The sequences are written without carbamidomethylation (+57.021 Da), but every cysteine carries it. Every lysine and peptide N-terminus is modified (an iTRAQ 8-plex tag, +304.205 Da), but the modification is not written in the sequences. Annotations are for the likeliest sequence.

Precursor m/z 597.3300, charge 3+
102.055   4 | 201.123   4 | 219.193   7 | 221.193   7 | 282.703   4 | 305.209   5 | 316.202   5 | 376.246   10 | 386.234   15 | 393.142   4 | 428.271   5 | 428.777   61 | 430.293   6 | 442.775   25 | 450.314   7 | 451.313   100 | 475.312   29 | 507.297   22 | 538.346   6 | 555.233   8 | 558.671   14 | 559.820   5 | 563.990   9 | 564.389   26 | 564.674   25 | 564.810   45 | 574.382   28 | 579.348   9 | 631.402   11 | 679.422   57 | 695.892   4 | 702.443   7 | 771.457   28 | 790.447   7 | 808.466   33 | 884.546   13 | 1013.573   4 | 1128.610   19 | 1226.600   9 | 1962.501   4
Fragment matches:
102.055	Imm-E
282.703	y2²⁺
305.209	intact tag
376.246	b1
451.313	y1
475.312	b2
559.820	y8-H3PO4²⁺
564.389	y2
564.674	precursor-H3PO4³⁺
574.382	b3
631.402	b4
679.422	y3
702.443	b5
771.457	b6-H3PO4
790.447	y4-H2O
808.466	y4
884.546	b7-H3PO4
1013.573	b8-H3PO4
1128.610	b9-H3PO4
1226.600	b9
Best candidate: AVVGAS[Phospho]LEDIK, probability 0.99
Calculated monoisotopic mass: 1788.9848 Da
Protein match: Large ribosomal subunit protein eL24-related N-terminal domain-containing protein (PHATRDRAFT_19152, B7FUP5)
Measured neutral mass: 1788.968 Da

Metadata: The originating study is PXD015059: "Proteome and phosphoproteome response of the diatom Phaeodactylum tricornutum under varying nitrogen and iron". The sample was prepared from Phaeodactylum tricornutum. Recorded for this sample: material: cells. Enzyme used for proteolysis: trypsin. MS instrument: LTQ Orbitrap Velos.